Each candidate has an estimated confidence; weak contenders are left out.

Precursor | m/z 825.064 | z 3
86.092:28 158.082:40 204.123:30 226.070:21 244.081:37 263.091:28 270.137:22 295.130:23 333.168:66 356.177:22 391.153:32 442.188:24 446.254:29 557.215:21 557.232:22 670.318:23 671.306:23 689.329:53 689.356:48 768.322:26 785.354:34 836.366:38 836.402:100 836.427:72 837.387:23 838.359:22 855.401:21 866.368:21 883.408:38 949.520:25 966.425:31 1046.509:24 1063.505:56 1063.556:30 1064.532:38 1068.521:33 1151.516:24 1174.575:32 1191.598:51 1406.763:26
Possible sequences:
1. NAPTNEDLNVTLQNIFNE[+57.0215]IEK (0.20)
2. NAPTNEDLNVTLQNIFNEIE[+57.0215]K (0.15)
Same sequence; the site is what is uncertain.
Neutral mass: 2472.170 Da
Fragment assignments (best match): 836.43 = y6, 689.36 = y5, 1063.56 = y8, 949.52 = y7, 670.32 = int PTNEDL, 837.39 = b8-H2O, 557.23 = int PTNED, 855.40 = b8

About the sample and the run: Sample conditions: organism: Helicobacter pylori. Digest: trypsin.